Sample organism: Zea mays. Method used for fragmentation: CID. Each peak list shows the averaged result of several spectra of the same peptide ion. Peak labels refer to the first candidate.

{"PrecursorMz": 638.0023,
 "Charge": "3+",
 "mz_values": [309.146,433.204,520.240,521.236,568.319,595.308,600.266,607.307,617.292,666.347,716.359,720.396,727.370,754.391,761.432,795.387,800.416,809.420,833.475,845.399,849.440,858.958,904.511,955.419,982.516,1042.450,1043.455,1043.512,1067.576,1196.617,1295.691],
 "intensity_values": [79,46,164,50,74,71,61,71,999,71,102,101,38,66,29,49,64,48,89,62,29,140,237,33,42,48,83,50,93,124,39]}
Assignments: 309.146 = y6++ | 433.204 = y4 | 520.240 = y5 | 521.236 = y5 M+1 | 600.266 = y6-NH3 | 607.307 = b6 | 617.292 = y6 | 716.359 = y7 | 720.396 = b7 | 833.475 = b8 | 845.399 = y8 | 849.440 = y16++ | 904.511 = b9 | 1067.576 = b10 | 1196.617 = b11 | 1295.691 = b12
Best hit: DVALAHILAYEVPSSNGR
ID confidence: almost certain
Intensity explained: 72%; Order not shown by the fragments: D1-V2, A3-H6, S15-R18